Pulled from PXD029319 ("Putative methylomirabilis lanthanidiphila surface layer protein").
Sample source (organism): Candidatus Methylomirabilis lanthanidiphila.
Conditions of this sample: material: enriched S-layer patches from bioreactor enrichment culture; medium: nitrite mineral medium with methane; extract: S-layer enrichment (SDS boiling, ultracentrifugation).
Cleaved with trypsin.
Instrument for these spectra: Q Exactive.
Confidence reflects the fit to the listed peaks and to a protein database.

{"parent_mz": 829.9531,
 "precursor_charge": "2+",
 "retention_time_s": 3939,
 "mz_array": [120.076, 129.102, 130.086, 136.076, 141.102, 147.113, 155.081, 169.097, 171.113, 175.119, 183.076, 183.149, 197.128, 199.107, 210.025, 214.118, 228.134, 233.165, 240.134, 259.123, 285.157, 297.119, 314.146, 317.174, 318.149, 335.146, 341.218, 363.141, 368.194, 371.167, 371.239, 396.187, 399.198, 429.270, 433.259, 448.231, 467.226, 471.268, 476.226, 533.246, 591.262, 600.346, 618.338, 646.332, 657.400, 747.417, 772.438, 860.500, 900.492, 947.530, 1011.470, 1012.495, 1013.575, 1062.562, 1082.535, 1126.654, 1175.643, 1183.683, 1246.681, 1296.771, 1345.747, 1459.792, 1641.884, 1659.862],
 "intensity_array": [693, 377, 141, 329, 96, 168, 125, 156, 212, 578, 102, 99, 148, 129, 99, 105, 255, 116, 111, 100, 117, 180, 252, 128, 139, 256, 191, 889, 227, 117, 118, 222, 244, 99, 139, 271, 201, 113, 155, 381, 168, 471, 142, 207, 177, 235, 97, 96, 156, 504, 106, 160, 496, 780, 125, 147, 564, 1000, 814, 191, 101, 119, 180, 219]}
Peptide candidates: {"QANVAIDSLFPAASVR": "confident, 99%"}
Calculated mass: 1657.8788 Da
Matched intensity: 34%
Bond coverage: 10 of 15
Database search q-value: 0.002
Protein match: IPTL-CTERM protein sorting domain-containing protein (MELA_00855, A0A564ZIL9)
Location: 92-107
Species: Candidatus Methylomirabilis
Order not shown by the fragments: Q1-A2, P11-V15
Explained peaks: 175.119 y1 | 183.076 b2-NH3 | 240.134 internal-PAA | 285.157 internal-ANV | 297.119 b3-NH3 | 314.146 b3 | 396.187 b4-NH3 | 467.226 b5-NH3 | 600.346 y6 | 747.417 y7 | 860.500 y8 | 947.530 y9 | 1062.562 y10 | 1175.643 y11 | 1246.681 y12 | 1345.747 y13 | 1459.792 y14